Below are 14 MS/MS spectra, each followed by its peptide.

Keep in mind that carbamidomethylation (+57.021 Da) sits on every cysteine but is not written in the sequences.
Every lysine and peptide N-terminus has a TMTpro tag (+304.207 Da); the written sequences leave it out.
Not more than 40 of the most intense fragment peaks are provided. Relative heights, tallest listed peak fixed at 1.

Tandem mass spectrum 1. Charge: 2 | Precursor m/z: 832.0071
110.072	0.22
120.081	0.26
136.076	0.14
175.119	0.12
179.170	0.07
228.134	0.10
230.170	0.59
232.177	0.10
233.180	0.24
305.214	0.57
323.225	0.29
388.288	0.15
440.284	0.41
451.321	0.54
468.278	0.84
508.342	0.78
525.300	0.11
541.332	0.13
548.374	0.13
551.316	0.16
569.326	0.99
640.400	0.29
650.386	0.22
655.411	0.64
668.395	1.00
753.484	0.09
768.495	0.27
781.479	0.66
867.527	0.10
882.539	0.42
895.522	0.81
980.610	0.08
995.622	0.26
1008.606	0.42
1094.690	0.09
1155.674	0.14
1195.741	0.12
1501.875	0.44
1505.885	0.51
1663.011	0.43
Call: YTVINLFGK, 0.99
Formula: C67[13C]14H129N13[15N]4O19
Matched intensity: 79%
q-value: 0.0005
Peak identities:
ion	m/z
immonium F	120.081
immonium Y	136.076
internal IN	228.134
tag ion	305.214
a1	440.284
y1	451.321
b1	468.278
y2	508.342
a2	541.332
b2-H2O	551.316
b2	569.326
a3	640.400
b3-H2O	650.386
y3	655.411
b3	668.395
a4	753.484
y4	768.495
b4	781.479
a5	867.527
y5	882.539
b5	895.522
a6	980.610
y6	995.622
b6	1008.606
y7	1094.690
b7	1155.674
y8	1195.741
prec	1663.011

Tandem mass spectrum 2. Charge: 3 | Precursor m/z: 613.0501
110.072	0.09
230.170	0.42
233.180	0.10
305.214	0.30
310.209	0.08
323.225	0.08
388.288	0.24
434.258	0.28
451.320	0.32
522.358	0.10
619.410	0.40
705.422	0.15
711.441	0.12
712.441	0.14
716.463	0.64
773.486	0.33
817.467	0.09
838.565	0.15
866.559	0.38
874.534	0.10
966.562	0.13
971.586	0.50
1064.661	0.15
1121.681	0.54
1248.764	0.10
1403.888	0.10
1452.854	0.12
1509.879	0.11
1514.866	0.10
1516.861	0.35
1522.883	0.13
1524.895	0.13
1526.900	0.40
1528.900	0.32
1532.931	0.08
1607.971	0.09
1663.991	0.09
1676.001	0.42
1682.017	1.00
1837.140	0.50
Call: EKPTGPPAK, 0.99
Formula: C65[13C]21H144N14[15N]6O22
Matched intensity: 49%
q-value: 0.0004
Peak identities:
ion	m/z
tag ion	305.214
y3²⁺	310.209
b1	434.258
y1	451.320
y2	522.358
y3	619.410
y4	716.463
y5	773.486
a2	838.565
b2	866.559
y6	874.534
y7	971.586
b4	1064.661
b5	1121.681
y8	1403.888
prec	1837.140

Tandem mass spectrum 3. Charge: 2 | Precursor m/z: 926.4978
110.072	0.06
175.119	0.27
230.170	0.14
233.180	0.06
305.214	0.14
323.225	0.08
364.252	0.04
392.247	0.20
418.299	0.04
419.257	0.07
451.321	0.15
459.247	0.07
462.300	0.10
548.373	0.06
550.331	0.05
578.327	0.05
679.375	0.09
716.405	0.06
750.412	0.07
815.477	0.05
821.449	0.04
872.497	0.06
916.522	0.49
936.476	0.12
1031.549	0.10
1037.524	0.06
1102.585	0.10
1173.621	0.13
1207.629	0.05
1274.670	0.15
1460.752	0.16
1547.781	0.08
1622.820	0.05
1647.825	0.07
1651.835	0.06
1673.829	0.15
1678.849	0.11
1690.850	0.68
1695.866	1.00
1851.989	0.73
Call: SWTAADTVAQITQR, 0.99
Formula: C74[13C]7H131N21[15N]2O26
Matched intensity: 51%
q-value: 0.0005
Peak identities:
ion	m/z
y1	175.119
tag ion	305.214
a1	364.252
b1	392.247
a2	550.331
b2	578.327
b3	679.375
y6	716.405
b4	750.412
y7	815.477
b5	821.449
y8	916.522
b6	936.476
y9	1031.549
b7	1037.524
y10	1102.585
y11	1173.621
b9	1207.629
y12	1274.670
y13	1460.752
prec	1851.989

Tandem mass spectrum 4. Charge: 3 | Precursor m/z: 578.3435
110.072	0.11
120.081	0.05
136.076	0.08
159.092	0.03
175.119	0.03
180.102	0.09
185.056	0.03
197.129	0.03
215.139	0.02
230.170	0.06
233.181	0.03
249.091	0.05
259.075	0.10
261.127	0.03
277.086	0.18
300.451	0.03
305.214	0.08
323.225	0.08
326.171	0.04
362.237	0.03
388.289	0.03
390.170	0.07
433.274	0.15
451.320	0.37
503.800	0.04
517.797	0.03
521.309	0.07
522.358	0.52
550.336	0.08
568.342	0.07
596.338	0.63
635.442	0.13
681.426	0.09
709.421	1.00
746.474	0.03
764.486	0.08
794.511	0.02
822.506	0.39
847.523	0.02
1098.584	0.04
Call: GAYLLM(+15.99)ELAK, 0.99
Formula: C67[13C]14H135N13[15N]4O21S
Matched intensity: 83%
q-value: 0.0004
Peak identities:
ion	m/z
immonium Y	136.076
internal M(+15.99)E-CO	249.091
internal M(+15.99)E-H2O	259.075
internal LM(+15.99)	261.127
internal M(+15.99)E	277.086
tag ion	305.214
b1	362.237
internal LM(+15.99)E	390.170
b2	433.274
y1	451.320
y6-H2O²⁺	503.800
y2	522.358
a3	568.342
b3	596.338
y3	635.442
a4	681.426
b4	709.421
y4-H2O	746.474
y4	764.486
a5	794.511
b5	822.506
y5-CH4SO	847.523
b7	1098.584

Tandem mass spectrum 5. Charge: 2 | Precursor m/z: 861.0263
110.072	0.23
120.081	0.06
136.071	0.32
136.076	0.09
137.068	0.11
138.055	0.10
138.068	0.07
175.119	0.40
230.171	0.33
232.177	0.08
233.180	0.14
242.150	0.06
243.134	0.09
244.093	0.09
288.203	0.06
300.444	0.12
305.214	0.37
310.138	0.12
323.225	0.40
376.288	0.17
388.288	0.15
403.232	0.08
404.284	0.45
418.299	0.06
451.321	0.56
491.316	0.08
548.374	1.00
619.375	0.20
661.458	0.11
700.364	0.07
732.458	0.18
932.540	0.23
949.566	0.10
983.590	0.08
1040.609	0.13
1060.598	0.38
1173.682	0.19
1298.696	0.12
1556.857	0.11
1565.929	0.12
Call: VSQLEAQLPK, 0.99
Formula: C65[13C]14H135N15[15N]4O22
Matched intensity: 52%
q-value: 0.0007
Peak identities:
ion	m/z
internal QL	242.150
internal LE	243.134
tag ion	305.214
a1	376.288
b1	404.284
y1	451.321
b2	491.316
y2	548.374
b3	619.375
y3	661.458
b4	732.458
b6	932.540
b7	1060.598
b8	1173.682

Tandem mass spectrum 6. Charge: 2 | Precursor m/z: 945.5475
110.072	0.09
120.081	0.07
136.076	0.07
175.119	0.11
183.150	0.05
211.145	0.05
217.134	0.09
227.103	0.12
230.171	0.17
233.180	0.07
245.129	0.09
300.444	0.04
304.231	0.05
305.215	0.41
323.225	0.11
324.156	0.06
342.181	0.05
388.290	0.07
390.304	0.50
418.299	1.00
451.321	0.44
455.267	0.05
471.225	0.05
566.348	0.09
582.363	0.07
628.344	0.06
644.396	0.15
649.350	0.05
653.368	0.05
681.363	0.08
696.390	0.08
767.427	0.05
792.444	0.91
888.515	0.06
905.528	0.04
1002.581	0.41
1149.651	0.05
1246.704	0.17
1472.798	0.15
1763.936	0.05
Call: IPEPFPLPEDK, 0.99
Formula: C77[13C]14H142N14[15N]4O24
Matched intensity: 81%
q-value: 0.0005
Peak identities:
ion	m/z
immonium F	120.081
internal PL-CO	183.150
internal PL	211.145
internal PF-CO	217.134
internal PE	227.103
internal PF	245.129
tag ion	305.215
internal PEP	324.156
internal PFP	342.181
a1	390.304
b1	418.299
y1	451.321
internal PFPL	455.267
internal PEPF	471.225
y2	566.348
b3	644.396
internal PEPFPL	681.363
y4	792.444
b5	888.515
y5	905.528
y6	1002.581
y7	1149.651
y8	1246.704
y10	1472.798

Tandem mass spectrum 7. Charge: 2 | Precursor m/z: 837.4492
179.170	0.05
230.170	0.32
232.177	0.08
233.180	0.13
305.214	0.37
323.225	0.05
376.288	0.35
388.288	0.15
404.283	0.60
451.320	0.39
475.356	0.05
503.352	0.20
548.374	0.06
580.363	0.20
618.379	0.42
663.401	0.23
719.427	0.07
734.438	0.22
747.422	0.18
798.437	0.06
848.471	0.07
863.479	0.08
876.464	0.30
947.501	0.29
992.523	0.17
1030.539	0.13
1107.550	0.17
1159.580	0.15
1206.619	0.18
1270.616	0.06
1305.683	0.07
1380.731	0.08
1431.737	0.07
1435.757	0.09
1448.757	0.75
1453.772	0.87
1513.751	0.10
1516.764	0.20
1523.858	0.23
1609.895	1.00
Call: VVDEEAM(+15.99)EK, 0.99
Formula: C59[13C]14H122N12[15N]4O25S
Matched intensity: 53%
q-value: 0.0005
Peak identities:
ion	m/z
tag ion	305.214
a1	376.288
b1	404.283
y1	451.320
a2	475.356
b2	503.352
y2	580.363
b3	618.379
y3-CH4SO	663.401
a4	719.427
y4-CH4SO	734.438
b4	747.422
y4	798.437
a5	848.471
y5-CH4SO	863.479
b5	876.464
b6	947.501
y6-CH4SO	992.523
b7-CH4SO	1030.539
y7-CH4SO	1107.550
b8-CH4SO	1159.580
y8-CH4SO	1206.619
y8	1270.616

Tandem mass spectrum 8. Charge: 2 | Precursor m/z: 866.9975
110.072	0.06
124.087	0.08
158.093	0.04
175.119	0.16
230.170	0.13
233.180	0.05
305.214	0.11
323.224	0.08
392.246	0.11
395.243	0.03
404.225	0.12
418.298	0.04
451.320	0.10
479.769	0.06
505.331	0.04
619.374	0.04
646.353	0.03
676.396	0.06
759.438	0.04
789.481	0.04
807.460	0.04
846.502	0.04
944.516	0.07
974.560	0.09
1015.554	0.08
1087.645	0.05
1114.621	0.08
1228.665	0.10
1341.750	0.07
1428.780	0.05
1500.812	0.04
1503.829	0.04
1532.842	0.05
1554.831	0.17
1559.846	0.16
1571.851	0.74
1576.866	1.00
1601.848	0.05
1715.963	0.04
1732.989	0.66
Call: SINGLGQILETQR, 0.99
Formula: C68[13C]7H130N20[15N]2O24
Matched intensity: 39%
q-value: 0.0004
Peak identities:
ion	m/z
y1-NH3	158.093
y1	175.119
tag ion	305.214
b1	392.246
y3	404.225
b2	505.331
b3	619.374
y5	646.353
b4	676.396
y6	759.438
b5	789.481
b6	846.502
y8	944.516
b7	974.560
b8	1087.645
y10	1114.621
y11	1228.665
y12	1341.750
prec	1732.989

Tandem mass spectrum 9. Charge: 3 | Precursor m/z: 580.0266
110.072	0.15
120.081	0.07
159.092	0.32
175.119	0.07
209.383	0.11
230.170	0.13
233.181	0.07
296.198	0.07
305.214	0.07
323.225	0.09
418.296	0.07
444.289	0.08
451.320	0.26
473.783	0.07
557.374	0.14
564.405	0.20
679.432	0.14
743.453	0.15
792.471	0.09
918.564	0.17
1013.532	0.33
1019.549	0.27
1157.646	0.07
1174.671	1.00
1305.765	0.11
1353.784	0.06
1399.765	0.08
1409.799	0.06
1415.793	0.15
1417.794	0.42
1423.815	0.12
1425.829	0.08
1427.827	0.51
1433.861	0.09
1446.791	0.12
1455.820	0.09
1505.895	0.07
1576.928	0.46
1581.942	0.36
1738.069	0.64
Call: RLWWLDLK, 0.99
Formula: C72[13C]14H134N16[15N]4O17
Matched intensity: 40%
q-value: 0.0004
Peak identities:
ion	m/z
immonium W	159.092
tag ion	305.214
y1	451.320
b4²⁺	473.783
b2-NH3	557.374
y2	564.405
y3	679.432
b3-NH3	743.453
b6-NH3	1157.646
b6	1174.671
prec	1738.069

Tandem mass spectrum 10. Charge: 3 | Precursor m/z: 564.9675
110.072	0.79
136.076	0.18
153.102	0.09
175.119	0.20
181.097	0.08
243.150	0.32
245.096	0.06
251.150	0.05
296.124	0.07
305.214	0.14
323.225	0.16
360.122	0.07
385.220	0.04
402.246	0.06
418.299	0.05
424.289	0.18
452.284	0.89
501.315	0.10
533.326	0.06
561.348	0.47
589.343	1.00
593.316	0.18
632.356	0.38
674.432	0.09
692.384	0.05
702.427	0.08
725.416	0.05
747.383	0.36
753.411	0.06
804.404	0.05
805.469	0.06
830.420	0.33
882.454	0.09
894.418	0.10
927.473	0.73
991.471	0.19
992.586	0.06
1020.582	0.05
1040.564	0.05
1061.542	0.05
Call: FHLPM(+15.99)DMVNIR, 0.99
Formula: C69[13C]7H122N18[15N]2O19S2
Matched intensity: 80%
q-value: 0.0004
Peak identities:
ion	m/z
immonium H	110.072
y1	175.119
internal PM(+15.99)	245.096
internal HL	251.150
tag ion	305.214
internal PM(+15.99)D	360.122
y3-NH3	385.220
y3	402.246
a1	424.289
b1	452.284
y4	501.315
a2	561.348
b2	589.343
y5	632.356
a3	674.432
b3	702.427
y6	747.383
y7-CH4SO	830.420
y7	894.418
y8-CH4SO	927.473
y8	991.471
y9-CH4SO	1040.564
b6	1061.542

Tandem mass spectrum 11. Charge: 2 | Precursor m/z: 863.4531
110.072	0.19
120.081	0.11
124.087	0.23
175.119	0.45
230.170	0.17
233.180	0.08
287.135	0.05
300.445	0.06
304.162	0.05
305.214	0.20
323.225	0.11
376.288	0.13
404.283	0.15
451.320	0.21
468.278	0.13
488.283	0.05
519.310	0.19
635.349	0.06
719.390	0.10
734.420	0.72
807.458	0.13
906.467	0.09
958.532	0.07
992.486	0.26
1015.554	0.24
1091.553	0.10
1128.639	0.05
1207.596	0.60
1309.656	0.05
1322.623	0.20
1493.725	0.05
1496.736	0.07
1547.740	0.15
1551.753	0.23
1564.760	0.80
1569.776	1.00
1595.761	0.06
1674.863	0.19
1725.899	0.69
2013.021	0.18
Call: VDAETGDVFAIER, 0.99
Formula: C69[13C]7H121N17[15N]2O26
Matched intensity: 49%
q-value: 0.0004
Peak identities:
ion	m/z
immonium F	120.081
y1	175.119
y2-NH3	287.135
y2	304.162
tag ion	305.214
a1	376.288
b1	404.283
y4	488.283
b2	519.310
y5	635.349
b4	719.390
y6	734.420
y8	906.467
b7	992.486
b8	1091.553
y11	1207.596
b10	1309.656
y12	1322.623
prec	1725.899

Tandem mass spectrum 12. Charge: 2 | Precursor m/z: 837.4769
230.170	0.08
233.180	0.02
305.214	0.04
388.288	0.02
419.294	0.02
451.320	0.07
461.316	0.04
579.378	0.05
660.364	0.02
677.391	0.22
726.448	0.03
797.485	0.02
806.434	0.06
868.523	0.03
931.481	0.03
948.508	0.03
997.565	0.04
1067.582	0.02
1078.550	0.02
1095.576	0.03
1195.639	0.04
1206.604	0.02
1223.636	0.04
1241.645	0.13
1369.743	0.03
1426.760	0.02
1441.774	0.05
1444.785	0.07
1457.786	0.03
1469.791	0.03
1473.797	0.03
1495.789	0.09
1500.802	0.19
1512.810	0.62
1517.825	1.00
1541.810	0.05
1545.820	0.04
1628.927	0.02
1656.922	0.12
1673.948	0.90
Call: RTDEAAFQK, 0.99
Formula: C61[13C]14H122N16[15N]4O22
Matched intensity: 39%
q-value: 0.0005
Peak identities:
ion	m/z
tag ion	305.214
y1	451.320
b1	461.316
y2	579.378
b3-NH3	660.364
b3	677.391
y3	726.448
y4	797.485
b4	806.434
y5	868.523
b6-NH3	931.481
b6	948.508
y6	997.565
a7	1067.582
b7-NH3	1078.550
b7	1095.576
y8-H2O	1195.639
b8-NH3	1206.604
b8	1223.636
prec	1673.948

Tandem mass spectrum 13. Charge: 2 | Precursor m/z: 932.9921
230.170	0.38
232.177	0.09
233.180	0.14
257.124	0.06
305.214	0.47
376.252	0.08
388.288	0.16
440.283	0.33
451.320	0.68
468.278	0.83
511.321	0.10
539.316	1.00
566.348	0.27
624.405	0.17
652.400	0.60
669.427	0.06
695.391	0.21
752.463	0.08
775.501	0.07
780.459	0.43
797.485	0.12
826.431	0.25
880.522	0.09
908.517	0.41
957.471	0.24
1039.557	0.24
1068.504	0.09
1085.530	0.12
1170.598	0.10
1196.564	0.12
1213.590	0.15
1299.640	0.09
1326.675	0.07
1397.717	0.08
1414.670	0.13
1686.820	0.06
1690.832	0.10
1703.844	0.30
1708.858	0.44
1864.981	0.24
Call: YAIQQMMEDK, 0.99
Formula: C69[13C]14H135N15[15N]4O24S2
Matched intensity: 79%
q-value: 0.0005
Peak identities:
ion	m/z
internal QQ	257.124
tag ion	305.214
a1	440.283
y1	451.320
b1	468.278
a2	511.321
b2	539.316
y2	566.348
a3	624.405
b3	652.400
y3	695.391
a4	752.463
b4	780.459
y4	826.431
a5	880.522
b5	908.517
y5	957.471
b6	1039.557
y6-NH3	1068.504
y6	1085.530
b7	1170.598
y7-NH3	1196.564
y7	1213.590
b8	1299.640
y8	1326.675
y9	1397.717
b9	1414.670
prec	1864.981

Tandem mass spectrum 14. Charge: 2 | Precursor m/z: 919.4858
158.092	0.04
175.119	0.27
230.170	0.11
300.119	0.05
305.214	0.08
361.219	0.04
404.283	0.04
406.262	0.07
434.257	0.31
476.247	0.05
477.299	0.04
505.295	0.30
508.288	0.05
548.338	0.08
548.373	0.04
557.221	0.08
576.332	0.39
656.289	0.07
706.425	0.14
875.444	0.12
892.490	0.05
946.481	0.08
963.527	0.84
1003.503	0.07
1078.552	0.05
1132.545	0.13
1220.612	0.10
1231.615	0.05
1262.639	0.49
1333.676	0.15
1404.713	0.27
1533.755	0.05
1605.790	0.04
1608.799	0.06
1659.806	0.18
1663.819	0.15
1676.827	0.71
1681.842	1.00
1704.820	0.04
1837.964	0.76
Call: EAAPSDAGEVVFSVR, 0.99
Formula: C74[13C]7H129N19[15N]2O27
Matched intensity: 65%
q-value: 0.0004
Peak identities:
ion	m/z
y1-NH3	158.092
y1	175.119
internal PSD	300.119
tag ion	305.214
y3	361.219
a1	406.262
b1	434.257
a2	477.299
b2	505.295
y4	508.288
a3	548.338
internal PSDAGE	557.221
b3	576.332
y6	706.425
b6	875.444
y8	892.490
b7	946.481
y9	963.527
b8	1003.503
y10	1078.552
b9	1132.545
b10	1231.615
y12	1262.639
y13	1333.676
y14	1404.713
prec	1837.964

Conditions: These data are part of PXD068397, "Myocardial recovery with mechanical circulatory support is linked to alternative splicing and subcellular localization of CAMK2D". This sample is of Homo sapiens origin. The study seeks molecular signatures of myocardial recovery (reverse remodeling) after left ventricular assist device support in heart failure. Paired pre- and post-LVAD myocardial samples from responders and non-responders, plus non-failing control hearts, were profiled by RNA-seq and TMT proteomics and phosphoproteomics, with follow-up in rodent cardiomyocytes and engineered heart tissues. Cleavage enzyme: trypsin. Instrument = Q Exactive HF-X. Where isotope peaks gave a fragment's charge, it was converted to its singly charged m/z.